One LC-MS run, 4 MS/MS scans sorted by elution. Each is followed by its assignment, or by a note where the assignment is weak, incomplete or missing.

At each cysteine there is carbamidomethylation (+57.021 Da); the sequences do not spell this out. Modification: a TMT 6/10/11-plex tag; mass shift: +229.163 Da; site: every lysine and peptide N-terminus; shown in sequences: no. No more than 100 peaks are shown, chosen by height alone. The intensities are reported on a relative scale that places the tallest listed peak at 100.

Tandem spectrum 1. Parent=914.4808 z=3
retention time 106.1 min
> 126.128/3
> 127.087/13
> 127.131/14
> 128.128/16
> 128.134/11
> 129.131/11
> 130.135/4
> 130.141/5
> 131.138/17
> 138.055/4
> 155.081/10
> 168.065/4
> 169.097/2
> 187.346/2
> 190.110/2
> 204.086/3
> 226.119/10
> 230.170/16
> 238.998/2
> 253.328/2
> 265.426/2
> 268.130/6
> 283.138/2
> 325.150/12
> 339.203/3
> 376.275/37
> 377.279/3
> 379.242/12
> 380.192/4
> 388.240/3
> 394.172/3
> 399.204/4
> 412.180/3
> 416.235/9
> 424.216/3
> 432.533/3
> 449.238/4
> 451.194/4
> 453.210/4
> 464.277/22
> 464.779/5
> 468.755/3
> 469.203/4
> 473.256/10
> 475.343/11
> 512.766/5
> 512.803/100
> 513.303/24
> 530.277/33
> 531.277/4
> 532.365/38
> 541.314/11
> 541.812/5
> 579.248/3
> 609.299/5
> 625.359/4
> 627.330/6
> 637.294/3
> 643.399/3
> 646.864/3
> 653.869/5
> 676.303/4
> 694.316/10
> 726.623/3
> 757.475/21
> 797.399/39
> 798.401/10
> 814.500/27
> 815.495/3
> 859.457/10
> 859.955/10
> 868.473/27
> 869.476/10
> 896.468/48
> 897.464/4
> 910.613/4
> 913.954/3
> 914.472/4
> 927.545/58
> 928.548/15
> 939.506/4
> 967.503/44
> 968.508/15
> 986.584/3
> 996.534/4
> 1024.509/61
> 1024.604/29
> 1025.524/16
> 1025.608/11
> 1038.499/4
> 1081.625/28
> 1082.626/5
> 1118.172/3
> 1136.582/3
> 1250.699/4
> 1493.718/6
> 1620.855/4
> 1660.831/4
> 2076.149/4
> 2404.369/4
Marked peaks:
376.275,y1
475.343,y2
532.365,y3
757.475,y5
379.242,y5²⁺
814.500,y6
927.545,y7
464.277,y7²⁺
1024.604,y8
512.803,y8²⁺
1081.625,y9
541.314,y9²⁺
625.359,y11²⁺
653.869,y12²⁺
1620.855,y16
859.457,y17²⁺
416.235,b2
473.256,b3
530.277,b4
627.330,b5
797.399,b7
896.468,b8
967.503,b9
643.399,y4-NH3
388.240,a2
868.473,a8
939.506,a9
127.087,int(GP-CO)
155.081,int(GP)
169.097,int(PA)
226.119,int(PQ)
268.130,int(GPP(ox))
283.138,int(GPQ)
325.150,int(GGPP(ox))
412.180,int(PP(ox)GGS)
453.210,int(P(ox)GPQG)
469.203,int(PP(ox)GGSG)
230.170,intact tag
126.128,tag reporter
127.131,tag reporter
128.128,tag reporter
128.134,tag reporter
129.131,tag reporter
130.135,tag reporter
130.141,tag reporter
131.138,tag reporter
377.279,y1 isotope
464.779,y7²⁺ isotope
513.303,y8²⁺ isotope
531.277,b4 isotope
541.812,y9²⁺ isotope
798.401,b7 isotope
859.955,y17²⁺ isotope
869.476,a8 isotope
897.464,b8 isotope
928.548,y7 isotope
968.508,b9 isotope
1025.608,y8 isotope
1082.626,y9 isotope
Suggested sequence: GEGGPP(ox)GVAGPP(ox)GGSGPAGPP(ox)GPQGVK, probability 0.70; other, probability 0.30
Observed mass: 2740.421 Da

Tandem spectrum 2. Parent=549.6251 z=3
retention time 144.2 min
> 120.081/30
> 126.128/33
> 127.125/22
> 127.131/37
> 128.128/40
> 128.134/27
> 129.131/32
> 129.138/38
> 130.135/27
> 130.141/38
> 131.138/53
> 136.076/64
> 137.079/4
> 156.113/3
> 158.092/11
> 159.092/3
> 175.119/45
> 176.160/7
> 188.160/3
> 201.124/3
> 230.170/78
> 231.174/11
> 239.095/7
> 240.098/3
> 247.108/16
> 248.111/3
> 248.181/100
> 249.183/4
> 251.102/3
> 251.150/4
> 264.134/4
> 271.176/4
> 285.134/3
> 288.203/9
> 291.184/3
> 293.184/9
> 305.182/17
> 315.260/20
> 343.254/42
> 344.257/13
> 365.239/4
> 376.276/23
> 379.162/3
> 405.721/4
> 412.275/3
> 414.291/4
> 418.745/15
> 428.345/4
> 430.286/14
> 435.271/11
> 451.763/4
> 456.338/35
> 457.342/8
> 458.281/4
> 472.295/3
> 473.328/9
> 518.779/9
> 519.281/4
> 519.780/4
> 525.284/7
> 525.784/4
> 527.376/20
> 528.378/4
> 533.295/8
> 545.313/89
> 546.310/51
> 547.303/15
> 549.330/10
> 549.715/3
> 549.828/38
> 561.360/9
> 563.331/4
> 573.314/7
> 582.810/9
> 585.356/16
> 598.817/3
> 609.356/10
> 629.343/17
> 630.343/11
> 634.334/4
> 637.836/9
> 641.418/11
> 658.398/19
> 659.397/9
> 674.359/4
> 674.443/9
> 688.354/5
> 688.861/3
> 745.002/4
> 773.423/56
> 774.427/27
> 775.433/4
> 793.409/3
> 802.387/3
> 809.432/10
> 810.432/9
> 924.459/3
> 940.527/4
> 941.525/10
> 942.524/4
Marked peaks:
175.119,y1
288.203,y2
435.271,y3
563.331,y4
343.254,b1
430.286,b2
545.313,b3
658.398,b4
773.423,b5
158.092,y1-NH3
271.176,y2-NH3
809.432,y6-CH4SO
924.459,y7-CH4SO
412.275,b2-H2O
315.260,a1
120.081,immonium F
136.076,immonium Y
230.170,intact tag
126.128,tag reporter
127.125,tag reporter
127.131,tag reporter
128.128,tag reporter
128.134,tag reporter
129.131,tag reporter
129.138,tag reporter
130.135,tag reporter
130.141,tag reporter
131.138,tag reporter
137.079,immonium Y isotope
231.174,intact tag isotope
344.257,b1 isotope
659.397,b4 isotope
774.427,b5 isotope
775.433,b5 2nd isotope
810.432,y6-CH4SO isotope
Suggested sequence: LSDLDYM(ox)QFIR as its M+1 isotope, probability 0.90
Backbone bonds with an ion: 9 of 10; Organism: Homo sapiens; Observed mass: 1645.853 Da (M+1 peak)

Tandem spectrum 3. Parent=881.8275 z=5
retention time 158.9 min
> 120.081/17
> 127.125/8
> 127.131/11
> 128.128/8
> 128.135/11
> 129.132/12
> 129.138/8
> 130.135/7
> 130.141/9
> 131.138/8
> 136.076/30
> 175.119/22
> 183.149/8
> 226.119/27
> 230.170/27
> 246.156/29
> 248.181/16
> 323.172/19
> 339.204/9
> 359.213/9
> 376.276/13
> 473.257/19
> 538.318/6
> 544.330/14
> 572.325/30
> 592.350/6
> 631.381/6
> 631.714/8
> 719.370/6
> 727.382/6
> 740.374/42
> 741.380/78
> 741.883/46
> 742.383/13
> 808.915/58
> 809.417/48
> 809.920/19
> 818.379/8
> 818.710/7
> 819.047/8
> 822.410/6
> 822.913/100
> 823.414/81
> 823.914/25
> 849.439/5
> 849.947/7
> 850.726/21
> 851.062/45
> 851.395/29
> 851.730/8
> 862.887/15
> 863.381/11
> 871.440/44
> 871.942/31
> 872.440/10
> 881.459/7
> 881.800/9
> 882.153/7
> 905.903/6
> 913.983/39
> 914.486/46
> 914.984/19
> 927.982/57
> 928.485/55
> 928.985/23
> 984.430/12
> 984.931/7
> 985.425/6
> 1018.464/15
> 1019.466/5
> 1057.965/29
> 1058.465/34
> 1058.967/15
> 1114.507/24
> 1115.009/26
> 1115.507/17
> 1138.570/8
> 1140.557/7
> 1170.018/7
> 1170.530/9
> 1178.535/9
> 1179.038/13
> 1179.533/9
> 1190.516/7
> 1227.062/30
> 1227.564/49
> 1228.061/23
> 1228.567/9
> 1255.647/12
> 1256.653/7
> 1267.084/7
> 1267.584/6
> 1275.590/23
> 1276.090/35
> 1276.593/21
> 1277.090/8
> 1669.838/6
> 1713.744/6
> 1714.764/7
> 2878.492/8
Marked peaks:
175.119,y1
246.156,y2
740.374,y6
1018.464,y8
1190.516,y10
862.887,y14²⁺
984.430,y16²⁺
1057.965,y17²⁺
1114.507,y18²⁺
1178.535,y19²⁺
1227.062,y20²⁺
818.379,y20³⁺
1275.590,y21²⁺
850.726,y21³⁺
359.213,b1
473.257,b2
572.325,b3
741.380,b12²⁺
822.913,b13²⁺
871.440,b14²⁺
927.982,b15²⁺
1170.018,y19-NH3²⁺
1267.084,y21-NH3²⁺
1138.570,b8-NH3
544.330,a3
226.119,int(PQ)
323.172,int(PPQ)
339.204,int(PQI)
120.081,immonium F
136.076,immonium Y
230.170,intact tag
127.125,tag reporter
127.131,tag reporter
128.128,tag reporter
128.135,tag reporter
129.132,tag reporter
129.138,tag reporter
130.135,tag reporter
130.141,tag reporter
131.138,tag reporter
741.883,b12²⁺ isotope
742.383,b12²⁺ 2nd isotope
818.710,y20³⁺ isotope
819.047,y20³⁺ 2nd isotope
823.414,b13²⁺ isotope
823.914,b13²⁺ 2nd isotope
851.062,y21³⁺ isotope
851.395,y21³⁺ 2nd isotope
851.730,y21³⁺ 3rd isotope
863.381,y14²⁺ isotope
871.942,b14²⁺ isotope
872.440,b14²⁺ 2nd isotope
928.485,b15²⁺ isotope
928.985,b15²⁺ 2nd isotope
984.931,y16²⁺ isotope
985.425,y16²⁺ 2nd isotope
1019.466,y8 isotope
1058.465,y17²⁺ isotope
1058.967,y17²⁺ 2nd isotope
1115.009,y18²⁺ isotope
1115.507,y18²⁺ 2nd isotope
1170.530,y19-NH3²⁺ isotope
1179.038,y19²⁺ isotope
1179.533,y19²⁺ 2nd isotope
1227.564,y20²⁺ isotope
1228.061,y20²⁺ 2nd isotope
1228.567,y20²⁺ 3rd isotope
1267.584,y21-NH3²⁺ isotope
1276.090,y21²⁺ isotope
1276.593,y21²⁺ 2nd isotope
1277.090,y21²⁺ 3rd isotope
Suggested sequence: ENVPENSRPATGYPLPPQIFNESQYRGDYDAFFEAR as its M+1 isotope, probability 0.99
Backbone bonds with an ion: 18 of 35; Organism: Homo sapiens; Observed mass: 4404.101 Da (M+1 peak)

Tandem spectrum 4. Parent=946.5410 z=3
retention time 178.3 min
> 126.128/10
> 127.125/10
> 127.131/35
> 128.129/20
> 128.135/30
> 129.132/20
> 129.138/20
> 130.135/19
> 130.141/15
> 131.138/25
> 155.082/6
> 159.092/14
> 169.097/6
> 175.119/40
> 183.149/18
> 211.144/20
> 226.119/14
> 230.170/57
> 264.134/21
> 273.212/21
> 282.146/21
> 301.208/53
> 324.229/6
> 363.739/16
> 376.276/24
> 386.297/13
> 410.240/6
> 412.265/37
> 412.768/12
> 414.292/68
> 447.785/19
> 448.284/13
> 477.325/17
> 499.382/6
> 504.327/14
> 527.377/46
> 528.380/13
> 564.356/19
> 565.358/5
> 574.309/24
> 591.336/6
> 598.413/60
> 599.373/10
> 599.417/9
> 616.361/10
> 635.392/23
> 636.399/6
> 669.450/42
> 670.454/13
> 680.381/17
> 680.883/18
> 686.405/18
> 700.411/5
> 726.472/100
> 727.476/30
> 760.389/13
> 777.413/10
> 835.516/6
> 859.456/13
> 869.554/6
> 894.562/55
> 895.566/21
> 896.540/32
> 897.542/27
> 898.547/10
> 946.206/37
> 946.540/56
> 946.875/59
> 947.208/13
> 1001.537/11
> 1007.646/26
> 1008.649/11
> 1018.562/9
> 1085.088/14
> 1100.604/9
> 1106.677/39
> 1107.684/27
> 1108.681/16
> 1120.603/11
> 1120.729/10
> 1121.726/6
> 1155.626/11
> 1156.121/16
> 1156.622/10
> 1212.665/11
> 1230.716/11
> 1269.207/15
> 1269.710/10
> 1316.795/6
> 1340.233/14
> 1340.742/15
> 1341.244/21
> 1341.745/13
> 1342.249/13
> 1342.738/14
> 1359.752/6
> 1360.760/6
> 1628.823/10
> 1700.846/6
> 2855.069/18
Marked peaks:
175.119,y1
591.336,y4
777.413,y5
1018.562,y8
1230.716,y10
1359.752,y11
680.381,y11²⁺
1155.626,y22²⁺
301.208,b1
414.292,b2
527.377,b3
598.413,b4
669.450,b5
726.472,b6
894.562,b8
1007.646,b9
1120.729,b10
574.309,y4-NH3
760.389,y5-NH3
859.456,y6-NH3
1001.537,y8-NH3
1100.604,y9-NH3
1628.823,y14-NH3
273.212,a1
386.297,a2
499.382,a3
946.206,prec³⁺
155.082,int(GP)
169.097,int(PA)
226.119,int(AGP)
159.092,immonium W
230.170,intact tag
126.128,tag reporter
127.125,tag reporter
127.131,tag reporter
128.129,tag reporter
128.135,tag reporter
129.132,tag reporter
129.138,tag reporter
130.135,tag reporter
130.141,tag reporter
131.138,tag reporter
528.380,b3 isotope
599.417,b4 isotope
670.454,b5 isotope
680.883,y11²⁺ isotope
727.476,b6 isotope
895.566,b8 isotope
946.540,prec³⁺ isotope
946.875,prec³⁺ 2nd isotope
947.208,prec³⁺ 3rd isotope
1008.649,b9 isotope
1121.726,b10 isotope
1156.121,y22²⁺ isotope
1156.622,y22²⁺ 2nd isotope
1360.760,y11 isotope
Suggested sequence: ALLAAGPALIANGDELVAAVWPYRR as its M+1 isotope, probability 0.99
Backbone bonds with an ion: 15 of 24; Organism: Homo sapiens; Observed mass: 2836.601 Da (M+1 peak)

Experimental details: The sample was prepared from Homo sapiens. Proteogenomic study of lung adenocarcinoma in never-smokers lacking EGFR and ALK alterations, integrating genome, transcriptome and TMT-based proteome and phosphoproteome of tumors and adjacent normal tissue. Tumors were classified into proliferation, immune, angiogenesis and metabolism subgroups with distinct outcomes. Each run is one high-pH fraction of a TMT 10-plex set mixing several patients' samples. Conditions of this sample: material: lung tissue; clinical group: never-smoker lung adenocarcinoma without EGFR or ALK alteration; extract: tryptic peptides, high-pH reversed-phase fraction, global proteome; fraction: 5. Digestion of the proteins employed trypsin. Fragmentation by HCD; spectra measured on Q Exactive.